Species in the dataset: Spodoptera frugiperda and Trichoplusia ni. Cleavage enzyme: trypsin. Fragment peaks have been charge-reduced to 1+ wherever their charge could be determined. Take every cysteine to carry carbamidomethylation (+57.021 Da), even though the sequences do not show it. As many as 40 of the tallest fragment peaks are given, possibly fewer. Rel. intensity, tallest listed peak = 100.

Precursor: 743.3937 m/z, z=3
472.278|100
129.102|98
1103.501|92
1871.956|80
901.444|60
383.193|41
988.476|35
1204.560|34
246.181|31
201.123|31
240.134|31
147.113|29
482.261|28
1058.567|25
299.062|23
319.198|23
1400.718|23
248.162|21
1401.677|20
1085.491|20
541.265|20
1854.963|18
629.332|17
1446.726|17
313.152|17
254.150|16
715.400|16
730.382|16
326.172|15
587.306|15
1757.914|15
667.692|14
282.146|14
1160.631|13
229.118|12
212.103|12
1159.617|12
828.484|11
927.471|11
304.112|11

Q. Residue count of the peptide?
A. Length: 20 residues.

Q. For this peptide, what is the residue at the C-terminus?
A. It is lysine (K).

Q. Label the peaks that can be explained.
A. y1 +K = 147.113, y2 +V = 246.181, y4 +PE = 472.278, y5 +D = 587.306, y6 +K = 715.400, y7 +L = 828.484, y9 +TE = 1058.567, y10 +T = 1159.617, y13 +DTA = 1446.726, y17 = 1871.956, b2 +VE = 229.118, b17++ = 927.471, y1-H2O = 129.102, b6-H2O++ = 326.172, a2 = 201.123, int. PN = 212.103, int. PNT = 313.152, int. PNTLD = 541.265

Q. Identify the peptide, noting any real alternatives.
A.
#1 VEKPNTLDTATTELKDPEVK	0.99

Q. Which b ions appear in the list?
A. b2 and b17.